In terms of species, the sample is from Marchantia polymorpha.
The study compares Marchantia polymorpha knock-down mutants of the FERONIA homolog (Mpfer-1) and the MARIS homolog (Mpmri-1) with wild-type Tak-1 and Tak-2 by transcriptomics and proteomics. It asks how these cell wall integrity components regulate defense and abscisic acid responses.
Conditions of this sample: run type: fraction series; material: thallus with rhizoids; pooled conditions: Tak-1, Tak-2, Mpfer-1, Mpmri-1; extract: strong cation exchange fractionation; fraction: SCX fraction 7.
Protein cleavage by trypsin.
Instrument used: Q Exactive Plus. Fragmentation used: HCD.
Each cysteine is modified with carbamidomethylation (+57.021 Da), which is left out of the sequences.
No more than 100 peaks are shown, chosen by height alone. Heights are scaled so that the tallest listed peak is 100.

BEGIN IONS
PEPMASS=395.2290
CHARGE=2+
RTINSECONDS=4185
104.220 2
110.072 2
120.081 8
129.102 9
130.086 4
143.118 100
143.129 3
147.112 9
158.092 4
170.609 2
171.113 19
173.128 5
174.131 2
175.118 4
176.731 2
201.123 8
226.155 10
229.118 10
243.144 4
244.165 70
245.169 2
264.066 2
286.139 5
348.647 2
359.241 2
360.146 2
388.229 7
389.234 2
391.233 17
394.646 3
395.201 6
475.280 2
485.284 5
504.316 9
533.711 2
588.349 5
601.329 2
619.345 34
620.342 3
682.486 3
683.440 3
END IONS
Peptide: GLDIFPK
Chance of being right: 99%
Elemental formula: C38H60N8O10
Monoisotopic mass: 788.4432 Da
Explained intensity: 79%
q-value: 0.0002
Taxon: Marchantia polymorpha
Precursor neutral mass: 788.443 Da
Stretches of unproven order: G1-L2
Peak annotations: immonium F = 120.081, y1-H2O = 129.102, y1-NH3 = 130.086, a2 = 143.118, y1 = 147.112, b2 = 171.113, int(LD-CO) = 201.123, y2-H2O = 226.155, int(LD) = 229.118, y2 = 244.165, y2 isotope = 245.169, b3 = 286.139, y3 = 391.233, y4 = 504.316, y5-H2O = 601.329, y5 = 619.345